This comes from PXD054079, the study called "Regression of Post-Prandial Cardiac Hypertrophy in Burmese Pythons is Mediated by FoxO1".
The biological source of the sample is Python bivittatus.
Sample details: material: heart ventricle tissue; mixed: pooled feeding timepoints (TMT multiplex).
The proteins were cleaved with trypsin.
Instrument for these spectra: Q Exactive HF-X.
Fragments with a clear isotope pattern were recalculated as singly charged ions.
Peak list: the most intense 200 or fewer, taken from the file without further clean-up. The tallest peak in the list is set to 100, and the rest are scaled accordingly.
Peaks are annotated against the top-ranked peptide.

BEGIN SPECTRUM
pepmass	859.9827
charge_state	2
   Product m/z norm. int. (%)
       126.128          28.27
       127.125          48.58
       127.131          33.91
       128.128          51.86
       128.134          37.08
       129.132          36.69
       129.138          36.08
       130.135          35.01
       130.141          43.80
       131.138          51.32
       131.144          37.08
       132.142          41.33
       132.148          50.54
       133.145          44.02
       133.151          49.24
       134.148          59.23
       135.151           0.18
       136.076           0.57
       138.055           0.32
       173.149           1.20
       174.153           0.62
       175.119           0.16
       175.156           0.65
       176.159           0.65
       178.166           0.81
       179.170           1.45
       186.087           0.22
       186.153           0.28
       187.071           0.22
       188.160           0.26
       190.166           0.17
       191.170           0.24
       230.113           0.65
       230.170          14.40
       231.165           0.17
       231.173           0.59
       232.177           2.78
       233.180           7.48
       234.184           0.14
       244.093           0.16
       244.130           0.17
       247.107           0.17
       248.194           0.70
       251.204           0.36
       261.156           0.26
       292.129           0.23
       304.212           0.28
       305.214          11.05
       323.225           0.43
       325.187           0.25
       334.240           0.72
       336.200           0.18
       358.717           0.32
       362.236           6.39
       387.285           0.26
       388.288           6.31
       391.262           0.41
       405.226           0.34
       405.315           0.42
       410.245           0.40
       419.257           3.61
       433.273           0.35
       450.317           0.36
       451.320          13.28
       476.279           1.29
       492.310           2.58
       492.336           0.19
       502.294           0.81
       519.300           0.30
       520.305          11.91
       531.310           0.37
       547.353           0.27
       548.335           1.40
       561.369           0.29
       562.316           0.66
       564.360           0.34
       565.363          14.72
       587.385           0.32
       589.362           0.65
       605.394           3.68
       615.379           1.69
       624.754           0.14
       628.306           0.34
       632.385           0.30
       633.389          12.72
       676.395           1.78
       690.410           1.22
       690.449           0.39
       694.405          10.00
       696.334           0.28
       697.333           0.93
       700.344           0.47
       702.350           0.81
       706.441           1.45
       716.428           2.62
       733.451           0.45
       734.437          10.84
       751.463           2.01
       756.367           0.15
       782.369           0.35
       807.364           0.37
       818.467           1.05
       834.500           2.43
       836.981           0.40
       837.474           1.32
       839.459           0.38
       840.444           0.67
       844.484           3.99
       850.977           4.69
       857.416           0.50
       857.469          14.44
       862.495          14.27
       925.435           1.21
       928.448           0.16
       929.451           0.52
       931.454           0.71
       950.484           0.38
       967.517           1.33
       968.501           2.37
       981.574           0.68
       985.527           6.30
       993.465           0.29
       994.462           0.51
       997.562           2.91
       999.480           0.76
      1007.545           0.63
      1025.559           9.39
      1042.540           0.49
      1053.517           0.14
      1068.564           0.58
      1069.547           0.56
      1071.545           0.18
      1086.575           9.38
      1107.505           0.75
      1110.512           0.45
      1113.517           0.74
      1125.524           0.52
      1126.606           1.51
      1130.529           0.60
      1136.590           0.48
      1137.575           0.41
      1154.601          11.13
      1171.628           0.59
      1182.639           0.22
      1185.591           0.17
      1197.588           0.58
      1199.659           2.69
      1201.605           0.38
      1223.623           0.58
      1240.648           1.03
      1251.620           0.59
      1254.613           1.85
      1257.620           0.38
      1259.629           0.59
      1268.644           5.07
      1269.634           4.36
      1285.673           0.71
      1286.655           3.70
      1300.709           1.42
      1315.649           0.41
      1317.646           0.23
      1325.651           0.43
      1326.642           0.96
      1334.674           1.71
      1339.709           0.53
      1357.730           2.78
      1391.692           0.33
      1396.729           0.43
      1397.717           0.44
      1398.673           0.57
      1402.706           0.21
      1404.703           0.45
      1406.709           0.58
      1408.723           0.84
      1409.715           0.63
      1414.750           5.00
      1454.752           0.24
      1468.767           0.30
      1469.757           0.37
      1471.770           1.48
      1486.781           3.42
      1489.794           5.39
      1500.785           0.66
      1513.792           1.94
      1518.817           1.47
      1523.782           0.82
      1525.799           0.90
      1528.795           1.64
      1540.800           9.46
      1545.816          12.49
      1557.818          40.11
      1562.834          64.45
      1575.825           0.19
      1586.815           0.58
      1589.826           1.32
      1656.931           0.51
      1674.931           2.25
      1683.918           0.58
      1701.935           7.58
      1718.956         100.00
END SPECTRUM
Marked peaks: parent (1718.956), reporter (134.148), reporter (128.128), reporter (131.138), reporter (132.148), reporter (133.151), reporter (127.125), reporter (133.145), reporter (130.141), reporter (132.142), reporter (128.134), reporter (131.144), reporter (129.132), reporter (129.138), reporter (130.135), reporter (127.131), reporter (126.128), y2 (565.363), y4 (857.469), b6 (862.495), y1 (451.320), b4 (633.389), b3 (520.305), b8 (1154.601), whole tag (305.214), b5 (734.437), y3 (694.405), b7 (1025.559), y6 (1086.575), b1 (362.236), y5 (985.527), b9 (1268.644), parent-18^2 (850.977), b6-18 (844.484), a4 (605.394), b2 (419.257), a7 (997.562), y9 (1357.730), y7 (1199.659), b5-18 (716.428), a3 (492.310), a6 (834.500), y5-17 (968.501), y3-18 (676.395), b4-18 (615.379), a8 (1126.606), a5 (706.441), y8 (1300.709), y2-17 (548.335), y5-18 (967.517), a9 (1240.648), b3-18 (502.294), a1 (334.240), y4-17 (840.444), b7-18 (1007.545), b9-17 (1251.620), y6-18 (1068.564), imm Y (136.076), y6-17 (1069.547), y9-18 (1339.709), b8-18 (1136.590), b8-17 (1137.575), a2 (391.262), y4-18 (839.459), y2-18 (547.353), y7-17 (1182.639), reporter (135.151)
Candidate: (+304.21)-GGTLTQYENK(+304.21) [confident]
Chemical formula: C63[13C]14H125N15[15N]4O24; Precursor mass error: +0.7 ppm; Intensity explained: 80%; Bonds covered: 9 of 9; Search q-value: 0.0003; Source protein: UTP--glucose-1-phosphate uridylyltransferase (UGP2, A0A9F5J0M0); Location: 320-329; Taxon: Python bivittatus; Neutral mass: 1717.951 Da; Residues the ladder does not order: none